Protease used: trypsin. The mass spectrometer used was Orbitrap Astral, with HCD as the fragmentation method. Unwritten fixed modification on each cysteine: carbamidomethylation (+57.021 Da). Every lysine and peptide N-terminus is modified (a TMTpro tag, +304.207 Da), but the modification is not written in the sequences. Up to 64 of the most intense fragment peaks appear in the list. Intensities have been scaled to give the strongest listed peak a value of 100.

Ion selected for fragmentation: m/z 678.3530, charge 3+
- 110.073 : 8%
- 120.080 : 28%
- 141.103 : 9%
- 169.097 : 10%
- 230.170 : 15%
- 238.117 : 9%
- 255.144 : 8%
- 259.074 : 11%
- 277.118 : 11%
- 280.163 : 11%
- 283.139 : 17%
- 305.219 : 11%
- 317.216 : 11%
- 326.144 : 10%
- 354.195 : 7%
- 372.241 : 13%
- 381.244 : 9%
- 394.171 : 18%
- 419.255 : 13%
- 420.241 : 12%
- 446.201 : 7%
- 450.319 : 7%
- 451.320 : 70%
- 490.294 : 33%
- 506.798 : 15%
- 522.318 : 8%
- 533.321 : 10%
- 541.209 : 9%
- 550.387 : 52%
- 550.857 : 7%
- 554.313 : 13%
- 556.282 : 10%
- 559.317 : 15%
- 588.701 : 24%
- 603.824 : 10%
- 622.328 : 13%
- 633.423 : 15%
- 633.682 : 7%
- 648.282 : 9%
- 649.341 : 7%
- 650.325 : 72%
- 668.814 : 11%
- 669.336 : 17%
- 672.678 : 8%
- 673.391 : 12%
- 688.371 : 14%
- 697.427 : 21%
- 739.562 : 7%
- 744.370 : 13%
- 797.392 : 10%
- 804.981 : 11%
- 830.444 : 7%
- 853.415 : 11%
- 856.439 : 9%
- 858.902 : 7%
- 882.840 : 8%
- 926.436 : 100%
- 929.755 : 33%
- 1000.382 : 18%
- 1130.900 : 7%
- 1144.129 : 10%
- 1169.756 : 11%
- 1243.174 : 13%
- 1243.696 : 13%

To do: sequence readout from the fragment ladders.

With a charge of 3+, the precursor at m/z 678.3530 amounts to 2032.037 Da as a neutral molecule.

y series, read from the C-terminus, beginning at water plus a proton (19.018):
y1 451.320: +432.302 = K(+304.21)
y2 550.387: +99.067 = V
y3 697.427: +147.040 = M(+15.99)
What is left from the last y ion to MH+: 1335.62 = an unread stretch

Take a proton (1.007) as the start and read the b series from the N-terminus:
b1 419.255: +418.248 = N with the terminal +304.21
b2 490.294: +71.039 = A
b3 650.325: +160.031 = C(+57.02)
b4 797.392: +147.067 = F
b5 926.436: +129.044 = E

Given the precursor mass, the b ion at 926.436 and the y ion at 697.427 break bonds that are 410.19 apart: an unread stretch

Result: NACFE[410.19]M[Oxidation]VK, incomplete where a mass is shown.

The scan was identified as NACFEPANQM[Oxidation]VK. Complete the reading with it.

Gap 410.19 -> PANQ (410.191)
Its calculated mass is 2032.037 Da, and the precursor gives 2032.037.

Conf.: 0.99
Matched peaks: 120.08 [immonium F], 141.10 [int PA-CO], 169.10 [int PA], 277.12 [int FE], 283.14 [int PAN], 419.26 [b1], 451.32 [y1], 490.29 [b2], 550.39 [y2], 554.31 [y7^2], 622.33 [a3], 633.42 [y3-CH4SO], 650.33 [b3], 672.68 [p-NH3^3], 697.43 [y3], 797.39 [b4], 926.44 [b5]